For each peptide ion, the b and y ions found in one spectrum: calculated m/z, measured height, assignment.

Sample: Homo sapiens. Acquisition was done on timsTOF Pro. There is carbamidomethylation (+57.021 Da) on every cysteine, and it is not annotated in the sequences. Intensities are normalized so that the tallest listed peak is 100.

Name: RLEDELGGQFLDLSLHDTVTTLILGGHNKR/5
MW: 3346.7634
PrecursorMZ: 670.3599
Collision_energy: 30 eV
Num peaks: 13
407.209 63 b7^2
514.262 100 b4
573.283 49 b10^2
643.305 63 b5
668.359 73 y6
756.389 17 b6
781.443 9 y7
813.410 59 b7
870.432 53 b8
931.516 53 y17^2
998.490 27 b9
1045.571 26 y19^2
1108.659 8 y10

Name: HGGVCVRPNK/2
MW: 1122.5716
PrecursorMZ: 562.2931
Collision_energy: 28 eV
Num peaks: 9
358.208 75 y3
511.208 71 b5
610.277 75 b6
613.378 49 y5
766.378 67 b7
773.409 80 y6
872.477 88 y7
929.499 57 y8
986.520 100 y9

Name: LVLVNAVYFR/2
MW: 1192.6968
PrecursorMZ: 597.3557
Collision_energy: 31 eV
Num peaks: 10
322.187 85 y2
326.244 44 b3
485.251 43 y3
584.319 60 y4
610.392 31 b6
655.356 47 y5
769.399 66 y6
868.468 100 y7
981.552 49 y8
1080.620 63 y9

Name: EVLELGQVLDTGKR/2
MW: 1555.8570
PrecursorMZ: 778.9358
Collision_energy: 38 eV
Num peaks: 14
229.118 67 b2
303.214 84 y2
342.202 72 b3
360.235 30 y3
461.283 66 y4
471.245 100 b4
641.350 11 b6
689.394 75 y6
788.462 73 y7
916.521 63 y8
973.543 76 y9
1086.627 53 y10
1096.589 14 b10
1215.669 23 y11

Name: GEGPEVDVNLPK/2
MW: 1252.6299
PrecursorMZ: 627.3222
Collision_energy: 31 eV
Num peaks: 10
244.166 51 y2
471.293 46 y4
569.257 100 b6
570.361 96 y5
685.388 65 y6
783.352 99 b8
784.456 80 y7
913.499 13 y8
1010.552 45 y9
1067.573 65 y10

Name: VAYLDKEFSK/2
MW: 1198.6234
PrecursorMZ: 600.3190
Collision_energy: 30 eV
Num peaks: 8
334.176 100 b3
638.351 58 y5
690.382 30 b6
753.378 37 y6
866.462 90 y7
1029.525 31 y8
1053.525 13 b9
1100.562 14 y9

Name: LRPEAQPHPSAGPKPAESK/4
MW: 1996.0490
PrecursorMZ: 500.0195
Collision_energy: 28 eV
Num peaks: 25
266.142 42 y5^2
270.192 20 b2
434.225 11 y4
442.745 33 y9^2
465.251 23 b8^2
486.261 28 y10^2
496.288 22 b4
531.277 37 y5
534.788 32 y11^2
557.294 47 b10^2
567.325 5 b5
592.812 31 b11^2
621.323 45 b12^2
651.844 100 y13^2
659.372 34 y6
695.383 39 b6
756.425 10 y7
792.436 5 b7
813.446 5 y8
929.495 17 b8
971.516 27 y10
1026.548 6 b9
1068.568 19 y11
1205.627 5 y12
1241.639 11 b12

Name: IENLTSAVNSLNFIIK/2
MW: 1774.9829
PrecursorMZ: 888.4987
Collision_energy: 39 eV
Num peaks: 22
260.197 87 y2
357.177 90 b3
373.281 77 y3
470.261 45 b4
520.349 52 y4
571.309 12 b5
634.392 52 y5
658.341 37 b6
729.378 27 b7
828.446 55 b8
834.508 42 y7
948.551 52 y8
1047.620 41 y9
1118.657 58 y10
1142.605 29 b11
1205.689 88 y11
1256.648 64 b12
1306.737 100 y12
1403.717 52 b13
1419.821 38 y13
1516.801 37 b14
1533.864 57 y14

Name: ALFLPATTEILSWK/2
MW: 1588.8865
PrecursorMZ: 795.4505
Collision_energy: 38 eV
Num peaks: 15
332.197 100 b3
333.192 37 y2
420.224 11 y3
445.281 5 b4
533.308 28 y4
542.334 15 b5
613.371 5 b6
646.392 5 y5
775.435 10 y6
876.483 6 y7
977.530 14 y8
1048.567 10 y9
1145.620 86 y10
1258.704 33 y11
1405.773 11 y12